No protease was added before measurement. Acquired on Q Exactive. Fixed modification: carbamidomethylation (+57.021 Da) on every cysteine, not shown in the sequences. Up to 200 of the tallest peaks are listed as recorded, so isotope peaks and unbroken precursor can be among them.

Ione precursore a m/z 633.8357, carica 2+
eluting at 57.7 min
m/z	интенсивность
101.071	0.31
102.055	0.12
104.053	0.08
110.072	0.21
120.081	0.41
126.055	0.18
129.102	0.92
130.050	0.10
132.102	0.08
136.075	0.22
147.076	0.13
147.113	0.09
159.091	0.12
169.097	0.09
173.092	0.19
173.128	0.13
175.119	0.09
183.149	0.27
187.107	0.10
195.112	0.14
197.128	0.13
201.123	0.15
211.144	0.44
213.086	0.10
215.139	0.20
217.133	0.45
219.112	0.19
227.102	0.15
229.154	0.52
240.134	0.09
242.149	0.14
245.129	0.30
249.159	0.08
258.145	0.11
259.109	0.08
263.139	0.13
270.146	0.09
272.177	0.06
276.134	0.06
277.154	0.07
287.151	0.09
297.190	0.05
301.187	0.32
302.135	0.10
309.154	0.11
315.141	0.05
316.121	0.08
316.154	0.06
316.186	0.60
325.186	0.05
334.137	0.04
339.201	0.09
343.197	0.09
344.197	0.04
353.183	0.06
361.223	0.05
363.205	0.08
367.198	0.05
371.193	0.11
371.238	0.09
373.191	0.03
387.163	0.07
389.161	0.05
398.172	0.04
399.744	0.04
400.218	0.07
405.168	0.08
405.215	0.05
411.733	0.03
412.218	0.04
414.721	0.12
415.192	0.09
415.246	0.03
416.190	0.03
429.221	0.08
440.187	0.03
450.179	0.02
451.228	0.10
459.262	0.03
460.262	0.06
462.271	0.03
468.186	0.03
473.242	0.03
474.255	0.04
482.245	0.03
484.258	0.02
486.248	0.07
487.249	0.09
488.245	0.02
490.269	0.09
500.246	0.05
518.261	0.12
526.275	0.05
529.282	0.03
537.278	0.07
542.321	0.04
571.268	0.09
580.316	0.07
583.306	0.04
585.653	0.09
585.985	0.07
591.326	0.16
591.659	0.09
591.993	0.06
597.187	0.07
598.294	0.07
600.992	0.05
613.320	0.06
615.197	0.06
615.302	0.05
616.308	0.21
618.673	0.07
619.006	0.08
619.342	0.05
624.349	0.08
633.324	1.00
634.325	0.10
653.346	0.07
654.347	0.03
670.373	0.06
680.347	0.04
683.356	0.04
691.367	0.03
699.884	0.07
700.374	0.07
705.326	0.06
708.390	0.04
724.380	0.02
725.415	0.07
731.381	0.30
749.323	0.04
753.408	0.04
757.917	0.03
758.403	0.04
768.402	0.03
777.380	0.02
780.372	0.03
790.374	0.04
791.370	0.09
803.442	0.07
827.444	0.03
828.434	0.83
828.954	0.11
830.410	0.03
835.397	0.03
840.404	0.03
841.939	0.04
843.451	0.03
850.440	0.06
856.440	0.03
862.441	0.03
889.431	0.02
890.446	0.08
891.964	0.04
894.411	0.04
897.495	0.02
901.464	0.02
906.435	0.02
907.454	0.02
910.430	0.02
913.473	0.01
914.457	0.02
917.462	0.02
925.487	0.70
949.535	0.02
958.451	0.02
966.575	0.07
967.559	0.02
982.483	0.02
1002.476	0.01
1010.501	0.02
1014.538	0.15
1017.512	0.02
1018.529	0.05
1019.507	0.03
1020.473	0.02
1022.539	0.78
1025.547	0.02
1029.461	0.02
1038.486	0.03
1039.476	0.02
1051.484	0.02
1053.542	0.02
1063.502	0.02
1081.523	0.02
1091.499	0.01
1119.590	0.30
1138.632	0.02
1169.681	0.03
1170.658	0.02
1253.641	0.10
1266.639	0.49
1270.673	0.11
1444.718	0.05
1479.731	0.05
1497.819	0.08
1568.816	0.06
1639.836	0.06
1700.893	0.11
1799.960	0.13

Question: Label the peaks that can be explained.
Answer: 343.197 (y4); 400.218 (y5 +G); 537.278 (y6 +H); 731.381 (y8 +PP); 828.434 (y9 +P); 414.721 (y9^2); 925.487 (y10 +P); 1022.539 (y11 +P); 1119.590 (y12 +P); 245.129 (b2 +FP); 325.186 (y4-18); 217.133 (a2); 429.221 (internal PPPH); 486.248 (internal PPPHG); 526.275 (internal PPPPH); 110.072 (imm(H)); 120.081 (imm(F)); 344.197 (y4+i)

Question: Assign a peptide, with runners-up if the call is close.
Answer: FPPPPPPHGPGIG 99%